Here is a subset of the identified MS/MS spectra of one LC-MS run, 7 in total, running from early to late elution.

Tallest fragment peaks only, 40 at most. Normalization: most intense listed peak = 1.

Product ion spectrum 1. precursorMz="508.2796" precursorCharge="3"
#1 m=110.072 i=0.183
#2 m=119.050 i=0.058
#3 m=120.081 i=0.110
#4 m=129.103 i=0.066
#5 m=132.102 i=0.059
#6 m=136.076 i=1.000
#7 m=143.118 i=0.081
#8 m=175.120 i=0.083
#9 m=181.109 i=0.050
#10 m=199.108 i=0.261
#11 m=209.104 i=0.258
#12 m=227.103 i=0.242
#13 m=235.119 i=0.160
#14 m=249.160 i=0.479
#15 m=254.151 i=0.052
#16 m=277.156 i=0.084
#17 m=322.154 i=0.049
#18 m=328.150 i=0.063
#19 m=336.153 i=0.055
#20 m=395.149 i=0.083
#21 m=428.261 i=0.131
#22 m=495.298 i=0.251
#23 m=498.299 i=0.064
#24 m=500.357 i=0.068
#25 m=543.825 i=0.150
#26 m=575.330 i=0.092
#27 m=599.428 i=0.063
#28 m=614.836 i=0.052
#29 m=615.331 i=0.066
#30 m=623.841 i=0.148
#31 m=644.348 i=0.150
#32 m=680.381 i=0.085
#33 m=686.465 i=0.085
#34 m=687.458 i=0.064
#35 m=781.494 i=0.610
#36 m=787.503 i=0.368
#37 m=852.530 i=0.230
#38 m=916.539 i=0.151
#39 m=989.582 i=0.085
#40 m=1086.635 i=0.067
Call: YIC(cam)PHAPVRPVTL
How sure: firm, 99%
Fragment assignments: 136.076 = immonium Y | 781.494 = y7 | 249.160 = a2 | 209.104 = internal HA | 495.298 = y9(2+) | 852.530 = y8 | 110.072 = immonium H | 235.119 = internal PH | 543.825 = y10(2+) | 623.841 = y11(2+) | 989.582 = y9 | 680.381 = y12(2+) | 277.156 = b2 | 395.149 = internal C(cam)PH | 1086.635 = y10 | 615.331 = y11-NH3(2+) | 132.102 = y1 | 336.153 = b5(2+) | 614.836 = y11-H2O(2+) | 181.109 = internal HA-CO

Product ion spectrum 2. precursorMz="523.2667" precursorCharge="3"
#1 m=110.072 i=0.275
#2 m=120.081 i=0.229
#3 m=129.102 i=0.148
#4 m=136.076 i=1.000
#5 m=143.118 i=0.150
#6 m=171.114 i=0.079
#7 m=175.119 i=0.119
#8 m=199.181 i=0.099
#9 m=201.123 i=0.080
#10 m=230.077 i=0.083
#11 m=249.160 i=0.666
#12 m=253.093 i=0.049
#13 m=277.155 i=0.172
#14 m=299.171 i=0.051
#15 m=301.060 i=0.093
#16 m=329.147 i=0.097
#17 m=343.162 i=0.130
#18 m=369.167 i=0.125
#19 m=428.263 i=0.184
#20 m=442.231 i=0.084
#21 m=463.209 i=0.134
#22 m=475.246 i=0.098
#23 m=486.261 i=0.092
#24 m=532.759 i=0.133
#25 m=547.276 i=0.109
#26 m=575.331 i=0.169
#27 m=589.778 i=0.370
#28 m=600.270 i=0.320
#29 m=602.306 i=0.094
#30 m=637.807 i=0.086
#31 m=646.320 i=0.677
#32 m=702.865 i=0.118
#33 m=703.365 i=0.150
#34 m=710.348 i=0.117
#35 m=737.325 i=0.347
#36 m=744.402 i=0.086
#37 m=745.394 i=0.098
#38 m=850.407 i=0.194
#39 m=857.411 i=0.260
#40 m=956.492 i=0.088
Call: YLINDVLHHC(cam)QR
How sure: firm, 99%
Fragment assignments: 136.076 = immonium Y | 646.320 = y10(2+) | 249.160 = a2 | 589.778 = y9(2+) | 737.325 = y5 | 600.270 = y4 | 110.072 = immonium H | 850.407 = y6 | 277.155 = b2 | 703.365 = y11(2+) isotope | 463.209 = y3 | 532.759 = y8(2+) | 343.162 = internal IND | 369.167 = y5(2+) | 175.119 = y1 | 702.865 = y11(2+) | 475.246 = y7(2+) | 329.147 = internal NDV | 637.807 = y10-NH3(2+) | 442.231 = internal INDV | 230.077 = internal ND

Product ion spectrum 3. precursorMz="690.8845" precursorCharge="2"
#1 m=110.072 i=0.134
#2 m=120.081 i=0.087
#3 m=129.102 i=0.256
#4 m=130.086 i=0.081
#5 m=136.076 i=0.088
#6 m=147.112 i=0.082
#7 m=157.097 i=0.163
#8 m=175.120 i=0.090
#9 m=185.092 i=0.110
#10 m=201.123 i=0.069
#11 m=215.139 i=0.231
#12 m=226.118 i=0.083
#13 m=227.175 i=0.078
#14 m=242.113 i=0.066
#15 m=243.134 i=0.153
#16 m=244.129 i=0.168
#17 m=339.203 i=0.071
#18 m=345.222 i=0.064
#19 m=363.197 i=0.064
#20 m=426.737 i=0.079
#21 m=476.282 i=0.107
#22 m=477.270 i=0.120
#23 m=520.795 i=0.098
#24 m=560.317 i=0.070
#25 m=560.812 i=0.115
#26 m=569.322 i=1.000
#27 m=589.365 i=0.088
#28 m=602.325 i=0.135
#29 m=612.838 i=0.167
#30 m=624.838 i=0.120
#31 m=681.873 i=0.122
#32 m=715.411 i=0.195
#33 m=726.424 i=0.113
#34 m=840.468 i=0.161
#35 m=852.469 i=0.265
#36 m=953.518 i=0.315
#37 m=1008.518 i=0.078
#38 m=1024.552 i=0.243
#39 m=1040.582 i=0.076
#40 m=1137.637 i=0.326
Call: GVSLATHLQELGR
How sure: firm, 99%
Fragment assignments: 569.322 = y10(2+) | 1137.637 = y10 | 953.518 = y8 | 852.469 = y7 | 129.102 = a2 | 1024.552 = y9 | 215.139 = internal EL-CO | 715.411 = y6 | 244.129 = b3 | 612.838 = y11(2+) | 157.097 = b2 | 243.134 = internal EL | 602.325 = y5 | 110.072 = immonium H | 681.873 = prec-H2O(2+) | 560.812 = y10-NH3(2+) | 175.120 = y1 | 226.118 = b3-H2O | 426.737 = y7(2+) | 339.203 = b4-H2O | 560.317 = y10-H2O(2+) | 201.123 = internal SL | 345.222 = y3

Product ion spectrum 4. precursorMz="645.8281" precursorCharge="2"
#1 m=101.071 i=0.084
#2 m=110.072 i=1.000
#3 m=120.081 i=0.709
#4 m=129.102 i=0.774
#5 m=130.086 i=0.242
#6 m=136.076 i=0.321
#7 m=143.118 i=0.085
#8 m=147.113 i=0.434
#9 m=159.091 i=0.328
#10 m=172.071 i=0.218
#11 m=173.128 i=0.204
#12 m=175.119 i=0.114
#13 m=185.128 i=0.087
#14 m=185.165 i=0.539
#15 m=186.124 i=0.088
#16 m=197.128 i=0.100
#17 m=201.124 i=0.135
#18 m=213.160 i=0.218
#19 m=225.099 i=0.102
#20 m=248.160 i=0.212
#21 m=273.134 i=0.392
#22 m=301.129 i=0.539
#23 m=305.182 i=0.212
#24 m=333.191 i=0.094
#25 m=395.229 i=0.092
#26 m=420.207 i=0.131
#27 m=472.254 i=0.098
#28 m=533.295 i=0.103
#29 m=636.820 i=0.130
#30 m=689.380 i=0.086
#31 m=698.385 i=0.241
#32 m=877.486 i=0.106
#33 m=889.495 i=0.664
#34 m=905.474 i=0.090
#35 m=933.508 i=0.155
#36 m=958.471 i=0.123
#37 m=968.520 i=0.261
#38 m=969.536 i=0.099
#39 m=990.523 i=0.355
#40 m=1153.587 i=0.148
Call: HYTGWLLDGTK
How sure: firm, 99%
Fragment assignments: 110.072 = immonium H | 129.102 = y1-H2O | 301.129 = b2 | 147.113 = y1 | 273.134 = a2 | 990.523 = y9 | 159.091 = immonium W | 136.076 = immonium Y | 130.086 = y1-NH3 | 248.160 = y2 | 305.182 = y3 | 1153.587 = y10 | 420.207 = y4 | 636.820 = prec-H2O(2+) | 533.295 = y5

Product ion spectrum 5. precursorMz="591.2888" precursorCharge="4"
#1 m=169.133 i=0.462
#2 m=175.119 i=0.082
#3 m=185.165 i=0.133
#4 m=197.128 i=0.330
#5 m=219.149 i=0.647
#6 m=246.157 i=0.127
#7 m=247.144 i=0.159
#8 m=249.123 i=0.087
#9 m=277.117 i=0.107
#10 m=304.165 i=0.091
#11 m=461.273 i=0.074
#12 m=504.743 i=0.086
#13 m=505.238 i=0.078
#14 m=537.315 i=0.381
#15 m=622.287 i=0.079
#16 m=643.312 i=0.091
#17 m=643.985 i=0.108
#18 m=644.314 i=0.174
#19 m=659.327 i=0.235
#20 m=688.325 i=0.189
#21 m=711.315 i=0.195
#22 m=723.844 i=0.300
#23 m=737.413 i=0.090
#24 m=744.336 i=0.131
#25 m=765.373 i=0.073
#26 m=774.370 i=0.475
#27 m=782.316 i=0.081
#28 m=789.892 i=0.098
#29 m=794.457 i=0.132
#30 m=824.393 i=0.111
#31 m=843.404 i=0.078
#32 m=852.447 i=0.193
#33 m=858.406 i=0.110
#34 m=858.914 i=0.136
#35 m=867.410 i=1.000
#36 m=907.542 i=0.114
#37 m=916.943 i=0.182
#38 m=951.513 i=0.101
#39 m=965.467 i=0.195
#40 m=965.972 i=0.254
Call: FVGEPVWTAYNRPADHFEAR
How sure: firm, 99%
Fragment assignments: 867.410 = y14(2+) | 219.149 = a2 | 774.370 = y13(2+) | 169.133 = internal PV-CO | 197.128 = internal PV | 723.844 = y12(2+) | 965.972 = y16(2+) isotope | 659.327 = y5 | 965.467 = y16(2+) | 688.325 = y11(2+) | 916.943 = y15(2+) | 644.314 = y16(3+) isotope | 247.144 = b2 | 858.914 = y14-H2O(2+) isotope | 246.157 = y2 | 858.406 = y14-H2O(2+) | 643.985 = y16(3+) | 277.117 = internal FE | 304.165 = b3 | 249.123 = internal FE-CO | 175.119 = y1 | 505.238 = y4-NH3 | 843.404 = b15-H2O(2+) | 765.373 = y13-H2O(2+)

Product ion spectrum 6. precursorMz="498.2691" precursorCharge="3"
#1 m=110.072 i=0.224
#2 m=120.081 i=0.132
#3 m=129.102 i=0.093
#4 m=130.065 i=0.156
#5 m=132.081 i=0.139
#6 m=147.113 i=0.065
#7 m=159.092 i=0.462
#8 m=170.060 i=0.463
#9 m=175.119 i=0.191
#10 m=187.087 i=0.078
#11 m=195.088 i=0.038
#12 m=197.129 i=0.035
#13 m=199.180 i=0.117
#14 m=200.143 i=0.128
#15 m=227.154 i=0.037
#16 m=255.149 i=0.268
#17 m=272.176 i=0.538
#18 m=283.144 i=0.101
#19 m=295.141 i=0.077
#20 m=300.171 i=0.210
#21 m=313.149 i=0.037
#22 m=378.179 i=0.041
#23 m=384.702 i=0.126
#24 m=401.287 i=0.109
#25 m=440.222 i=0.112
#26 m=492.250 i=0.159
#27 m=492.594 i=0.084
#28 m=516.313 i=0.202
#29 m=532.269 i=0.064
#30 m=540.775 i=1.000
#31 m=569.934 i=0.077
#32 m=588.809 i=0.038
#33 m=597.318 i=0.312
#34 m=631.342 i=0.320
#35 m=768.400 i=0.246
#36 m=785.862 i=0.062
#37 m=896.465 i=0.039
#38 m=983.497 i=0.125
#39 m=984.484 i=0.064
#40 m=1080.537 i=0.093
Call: WLLPSQHN(deam)DIIR
How sure: firm, 99%
Fragment assignments: 540.775 = y9(2+) | 272.176 = a2 | 159.092 = immonium W | 631.342 = y5 | 597.318 = y10(2+) | 768.400 = y6 | 110.072 = immonium H | 300.171 = b2 | 516.313 = y4 | 175.119 = y1 | 492.250 = y8(2+) | 384.702 = y6(2+) | 983.497 = y8 | 440.222 = y7-NH3(2+) | 401.287 = y3 | 1080.537 = y9 | 492.594 = prec-NH3(3+) | 295.141 = internal PSQ-H2O | 896.465 = y7 | 588.809 = y10-NH3(2+) | 313.149 = internal PSQ

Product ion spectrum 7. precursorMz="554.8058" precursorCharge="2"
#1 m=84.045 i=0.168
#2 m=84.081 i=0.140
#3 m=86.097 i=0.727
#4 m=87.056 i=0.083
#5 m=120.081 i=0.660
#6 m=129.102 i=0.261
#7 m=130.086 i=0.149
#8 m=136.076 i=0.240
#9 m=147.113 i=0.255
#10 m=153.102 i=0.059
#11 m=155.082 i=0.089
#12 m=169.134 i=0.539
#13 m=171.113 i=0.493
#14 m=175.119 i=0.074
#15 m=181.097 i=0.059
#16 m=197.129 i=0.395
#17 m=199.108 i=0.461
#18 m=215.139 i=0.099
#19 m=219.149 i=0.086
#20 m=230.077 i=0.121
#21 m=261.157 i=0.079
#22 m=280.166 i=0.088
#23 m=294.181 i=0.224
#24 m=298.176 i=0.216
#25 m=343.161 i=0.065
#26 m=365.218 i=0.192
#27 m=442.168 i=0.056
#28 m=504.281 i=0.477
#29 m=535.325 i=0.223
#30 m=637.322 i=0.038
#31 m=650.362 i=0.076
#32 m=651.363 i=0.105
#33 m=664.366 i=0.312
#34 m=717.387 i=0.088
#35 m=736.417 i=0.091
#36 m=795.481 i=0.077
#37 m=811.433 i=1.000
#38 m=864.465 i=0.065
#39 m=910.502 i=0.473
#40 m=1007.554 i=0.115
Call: TPVFEGLAFK
How sure: firm, 99%
Fragment assignments: 811.433 = y7 | 86.097 = immonium L/I | 120.081 = immonium F | 169.134 = internal PV-CO | 171.113 = a2 | 504.281 = y9(2+) | 910.502 = y8 | 199.108 = b2 | 197.129 = internal PV | 664.366 = y6 | 129.102 = y1-H2O | 147.113 = y1 | 294.181 = y2 | 535.325 = y5 | 298.176 = b3 | 365.218 = y3 | 84.045 = immonium E-H2O | 130.086 = y1-NH3 | 84.081 = immonium K-NH3 | 1007.554 = y9 | 280.166 = b3-H2O | 181.097 = b2-H2O

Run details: The sample was taken from Homo sapiens. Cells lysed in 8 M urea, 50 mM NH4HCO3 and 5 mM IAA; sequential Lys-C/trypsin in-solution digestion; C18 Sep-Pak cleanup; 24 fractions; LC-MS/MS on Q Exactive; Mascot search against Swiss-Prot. Sample conditions: run type: fraction series; strain: Hep3B; material: cells; health: hepatocellular carcinoma; method: Q Exactive, data-dependent LC-MS/MS; fraction: fraction 11. Frag. method: HCD.